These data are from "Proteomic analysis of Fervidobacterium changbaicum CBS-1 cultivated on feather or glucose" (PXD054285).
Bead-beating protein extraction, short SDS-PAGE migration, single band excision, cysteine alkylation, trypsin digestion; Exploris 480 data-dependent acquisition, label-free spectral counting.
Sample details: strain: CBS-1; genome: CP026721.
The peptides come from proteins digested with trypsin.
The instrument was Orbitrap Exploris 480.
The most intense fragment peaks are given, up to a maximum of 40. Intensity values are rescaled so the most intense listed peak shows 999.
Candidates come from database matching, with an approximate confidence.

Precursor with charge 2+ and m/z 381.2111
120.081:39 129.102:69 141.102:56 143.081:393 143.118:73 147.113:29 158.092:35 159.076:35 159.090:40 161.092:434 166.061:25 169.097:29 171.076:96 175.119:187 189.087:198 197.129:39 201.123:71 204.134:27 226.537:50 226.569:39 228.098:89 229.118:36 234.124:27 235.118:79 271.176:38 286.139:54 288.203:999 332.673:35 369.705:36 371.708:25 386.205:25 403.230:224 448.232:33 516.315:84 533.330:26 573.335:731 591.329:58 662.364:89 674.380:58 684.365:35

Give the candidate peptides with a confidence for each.
STGIDIR, probability 99%

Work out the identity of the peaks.
y1-17 158.092
int(TG) 159.076
a2 161.092
b2-18 171.076
y1 175.119
b2 189.087
int(ID-28) 201.123
b3-18 228.098
int(ID) 229.118
y2-17 271.176
int(GID) 286.139
y2 288.203
y3-17 386.205
y3 403.230
y4 516.315
y5 573.335
y6 674.380